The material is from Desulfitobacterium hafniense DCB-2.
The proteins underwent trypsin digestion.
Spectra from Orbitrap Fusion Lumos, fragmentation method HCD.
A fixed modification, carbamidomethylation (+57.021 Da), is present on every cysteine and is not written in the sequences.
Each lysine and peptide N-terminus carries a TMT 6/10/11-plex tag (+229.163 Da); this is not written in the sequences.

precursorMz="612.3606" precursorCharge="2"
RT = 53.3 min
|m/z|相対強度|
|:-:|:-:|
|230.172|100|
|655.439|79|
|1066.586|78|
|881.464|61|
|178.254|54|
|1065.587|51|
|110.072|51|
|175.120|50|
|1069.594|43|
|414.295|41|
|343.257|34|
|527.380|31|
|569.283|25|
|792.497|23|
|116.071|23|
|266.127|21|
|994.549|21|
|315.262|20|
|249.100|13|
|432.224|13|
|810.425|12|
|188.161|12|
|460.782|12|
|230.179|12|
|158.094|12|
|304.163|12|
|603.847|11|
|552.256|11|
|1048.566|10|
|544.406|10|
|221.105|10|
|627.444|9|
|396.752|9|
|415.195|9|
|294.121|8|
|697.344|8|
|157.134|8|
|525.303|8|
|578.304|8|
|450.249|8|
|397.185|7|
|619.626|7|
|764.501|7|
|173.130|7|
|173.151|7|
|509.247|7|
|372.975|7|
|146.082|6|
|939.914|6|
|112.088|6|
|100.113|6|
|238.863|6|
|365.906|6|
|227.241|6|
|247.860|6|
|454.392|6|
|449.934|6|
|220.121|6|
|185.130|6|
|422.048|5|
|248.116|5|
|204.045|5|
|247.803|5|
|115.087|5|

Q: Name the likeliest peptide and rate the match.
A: IALQHQER
Probability: 99%

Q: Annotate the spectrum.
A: 110.072 -> immonium H, 112.088 -> immonium R-NH3, 157.134 -> internal-AL-CO, 158.094 -> y1-NH3, 175.120 -> y1, 185.130 -> internal-AL, 230.172 -> whole tag, 266.127 -> internal-QH, 304.163 -> y2, 315.262 -> a1, 343.257 -> b1, 396.752 -> b5(2+), 414.295 -> b2, 415.195 -> y3-NH3, 432.224 -> y3, 450.249 -> internal-ALQH, 460.782 -> b6(2+), 525.303 -> b7(2+), 527.380 -> b3, 552.256 -> y4-NH3, 569.283 -> y4, 603.847 -> parent-NH3(2+), 627.444 -> a4, 655.439 -> b4, 697.344 -> y5, 764.501 -> a5, 792.497 -> b5, 810.425 -> y6, 881.464 -> y7

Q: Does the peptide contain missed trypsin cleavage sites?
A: No, none.